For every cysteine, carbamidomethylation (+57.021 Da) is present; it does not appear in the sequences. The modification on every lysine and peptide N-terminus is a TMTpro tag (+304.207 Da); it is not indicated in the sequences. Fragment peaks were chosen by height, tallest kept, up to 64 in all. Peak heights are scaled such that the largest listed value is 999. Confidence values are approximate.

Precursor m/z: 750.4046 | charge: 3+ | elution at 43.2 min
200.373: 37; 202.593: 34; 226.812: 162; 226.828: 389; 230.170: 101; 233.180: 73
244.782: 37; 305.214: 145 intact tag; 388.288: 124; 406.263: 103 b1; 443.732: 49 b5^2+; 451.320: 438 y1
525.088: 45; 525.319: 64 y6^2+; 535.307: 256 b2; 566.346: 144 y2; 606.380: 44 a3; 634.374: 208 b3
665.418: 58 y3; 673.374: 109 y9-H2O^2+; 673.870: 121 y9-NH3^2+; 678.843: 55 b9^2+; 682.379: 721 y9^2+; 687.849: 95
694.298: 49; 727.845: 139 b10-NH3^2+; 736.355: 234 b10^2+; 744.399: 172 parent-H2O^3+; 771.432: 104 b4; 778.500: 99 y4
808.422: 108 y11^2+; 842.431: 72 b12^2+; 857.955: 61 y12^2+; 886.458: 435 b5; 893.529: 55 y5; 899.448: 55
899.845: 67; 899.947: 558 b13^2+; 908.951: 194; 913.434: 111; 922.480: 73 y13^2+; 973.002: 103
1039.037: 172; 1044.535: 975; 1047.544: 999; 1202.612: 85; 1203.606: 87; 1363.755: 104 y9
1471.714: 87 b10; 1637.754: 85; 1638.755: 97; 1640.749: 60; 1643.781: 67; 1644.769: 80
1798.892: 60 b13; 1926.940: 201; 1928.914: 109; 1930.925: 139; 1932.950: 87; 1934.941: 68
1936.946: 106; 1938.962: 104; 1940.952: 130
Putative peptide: TEVHDQGERDLVDK (99%)
Mods: only the fixed ones; Chemical formula: C83[13C]14H159N23[15N]4O33; Theoretical neutral mass: 2248.1945 Da; Intensity explained: 48%; Source protein: Methyl-accepting chemotaxis protein (trg, Q6MJZ4); Measured neutral mass: 2248.192 Da; Order taken from the database: Q6-E8

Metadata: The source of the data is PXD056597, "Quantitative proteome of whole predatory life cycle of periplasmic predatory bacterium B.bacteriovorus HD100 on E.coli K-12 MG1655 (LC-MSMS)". This sample is of Bdellovibrio bacteriovorus HD100 origin. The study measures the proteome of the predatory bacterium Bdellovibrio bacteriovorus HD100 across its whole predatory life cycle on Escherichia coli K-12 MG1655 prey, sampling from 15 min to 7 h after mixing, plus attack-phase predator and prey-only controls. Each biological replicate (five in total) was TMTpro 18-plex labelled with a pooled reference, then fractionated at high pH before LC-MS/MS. Sample conditions: strain: HD100 and K-12 MG1655; material: cell pellet; genotype: wild type; medium: Ca/HEPES buffer. Protein digestion was performed with trypsin. MS/MS acquired on Orbitrap Fusion Lumos.